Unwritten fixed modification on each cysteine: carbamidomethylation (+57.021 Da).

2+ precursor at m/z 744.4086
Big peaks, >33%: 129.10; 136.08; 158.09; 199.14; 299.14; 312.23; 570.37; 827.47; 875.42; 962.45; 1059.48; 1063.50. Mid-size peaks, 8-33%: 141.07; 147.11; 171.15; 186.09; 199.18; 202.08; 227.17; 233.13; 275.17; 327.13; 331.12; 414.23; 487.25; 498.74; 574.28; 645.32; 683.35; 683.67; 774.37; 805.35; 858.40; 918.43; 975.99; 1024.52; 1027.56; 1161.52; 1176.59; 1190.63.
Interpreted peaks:
129.10  y1-H2O
147.11  y1
171.15  a2
199.14  b2
275.17  y2
312.23  b3
875.42  y9
962.45  y10
1063.50  y11
1176.59  y12
Top candidate: VVILTSPSSGQSGQK
Match confidence: 0.99
PTMs: none
Elemental formula: C63H110N18O23
Theoretical neutral mass: 1486.7991 Da
Precursor error: +2.4 ppm
Source protein: PWWP domain-containing protein (A0A7M7Q6D9)
Taxon: Nasonia vitripennis
Observed mass: 1486.803 Da
Probable second peptide in the scan: YYNELCASPDQK/2 at m/z 744.33, with b2 327.13, y4 487.25, y5 574.28, y6 645.32, y7 805.35, y8 918.43, y10 1161.52

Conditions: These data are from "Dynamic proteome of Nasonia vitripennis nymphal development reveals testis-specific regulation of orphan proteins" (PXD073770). Organism(s): Nasonia vitripennis. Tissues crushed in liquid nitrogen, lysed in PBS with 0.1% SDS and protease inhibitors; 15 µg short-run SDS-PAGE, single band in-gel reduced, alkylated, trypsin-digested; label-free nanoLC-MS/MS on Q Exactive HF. Digestion: trypsin. The spectra were recorded on Q Exactive HF.